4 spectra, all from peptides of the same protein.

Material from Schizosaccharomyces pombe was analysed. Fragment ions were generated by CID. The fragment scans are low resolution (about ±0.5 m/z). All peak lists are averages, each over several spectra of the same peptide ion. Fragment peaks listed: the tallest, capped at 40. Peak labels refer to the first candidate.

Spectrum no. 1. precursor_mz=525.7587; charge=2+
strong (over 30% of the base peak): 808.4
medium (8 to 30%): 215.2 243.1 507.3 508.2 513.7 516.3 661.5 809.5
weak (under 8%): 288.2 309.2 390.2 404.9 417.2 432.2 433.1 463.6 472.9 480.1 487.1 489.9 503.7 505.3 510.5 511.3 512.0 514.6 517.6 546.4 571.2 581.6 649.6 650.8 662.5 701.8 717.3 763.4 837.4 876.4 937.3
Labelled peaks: 288.2 (y2 +LR), 417.2 (y3 +E), 546.4 (y4 +E), 661.5 (y5 +D), 808.4 (y6 +F), 243.1 (b2 +LE), 390.2 (b3 +F), 505.3 (b4 +D), 763.4 (b6 +EE), 876.4 (b7 +L), 215.2 (a2), 662.5 (y5 iso1), 809.5 (y6 iso1)
Best hit: LEFDEELR (prob. 99%)

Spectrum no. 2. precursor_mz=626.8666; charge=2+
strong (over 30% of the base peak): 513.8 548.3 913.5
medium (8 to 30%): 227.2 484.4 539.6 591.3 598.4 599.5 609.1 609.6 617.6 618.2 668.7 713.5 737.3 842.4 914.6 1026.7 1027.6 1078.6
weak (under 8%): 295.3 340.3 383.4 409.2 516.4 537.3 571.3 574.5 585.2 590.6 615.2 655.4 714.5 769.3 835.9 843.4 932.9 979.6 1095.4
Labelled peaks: 484.4 (y4), 598.4 (y5 +N), 713.5 (y6 +D), 842.4 (y7 +E), 913.5 (y8 +A), 1026.7 (y9 +I), 513.8 (y9²⁺), 227.2 (b2 +IL), 340.3 (b3 +I), 655.4 (b6 +AED), 769.3 (b7 +N), 979.6 (b9 +PI), 1078.6 (b10 +V), 383.4 (a4), 618.2 (parent-H2O²⁺), 714.5 (y6 iso1), 843.4 (y7 iso1), 914.6 (y8 iso1), 1027.6 (y9 iso1)
Best hit: ILIAEDNPIVR (prob. 99%)

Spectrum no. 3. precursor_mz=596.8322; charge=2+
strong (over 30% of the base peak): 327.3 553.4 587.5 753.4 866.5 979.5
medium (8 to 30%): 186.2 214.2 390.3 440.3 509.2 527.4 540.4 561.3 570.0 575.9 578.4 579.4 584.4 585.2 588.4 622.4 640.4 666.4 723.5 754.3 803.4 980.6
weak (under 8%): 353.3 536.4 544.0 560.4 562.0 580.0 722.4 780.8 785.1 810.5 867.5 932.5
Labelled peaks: 390.3 (y3 +ENK), 553.4 (y4 +Y), 666.4 (y5 +I), 753.4 (y6 +S), 866.5 (y7 +L), 979.5 (y8 +L), 214.2 (b2 +NV), 327.3 (b3 +L), 440.3 (b4 +L), 527.4 (b5 +S), 640.4 (b6 +I), 803.4 (b7 +Y), 932.5 (b8 +E), 536.4 (y4-NH3), 622.4 (b6-H2O), 186.2 (a2), 587.5 (parent-H2O²⁺), 754.3 (y6 iso1), 867.5 (y7 iso1), 980.6 (y8 iso1)
Best hit: NVLLSIYENK (prob. 99%)

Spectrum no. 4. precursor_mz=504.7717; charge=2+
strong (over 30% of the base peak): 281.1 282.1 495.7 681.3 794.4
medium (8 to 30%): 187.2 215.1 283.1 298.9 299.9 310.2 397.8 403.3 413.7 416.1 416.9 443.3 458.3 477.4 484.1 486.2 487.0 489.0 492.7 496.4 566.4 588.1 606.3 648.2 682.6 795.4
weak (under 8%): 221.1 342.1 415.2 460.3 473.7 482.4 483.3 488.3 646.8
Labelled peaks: 403.3 (y3 +LDR), 566.4 (y4 +Y), 681.3 (y5 +D), 794.4 (y6 +I), 397.8 (y6²⁺), 215.1 (b2 +LT), 443.3 (b4 +ID), 606.3 (b5 +Y), 310.2 (b3-H2O), 187.2 (a2), 415.2 (a4), 495.7 (parent-H2O²⁺), 795.4 (y6 iso1)
Best hit: LTIDYLDR (prob. 98%)

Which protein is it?
Peroxide stress-activated histidine kinase mak3 (mak3, O74539).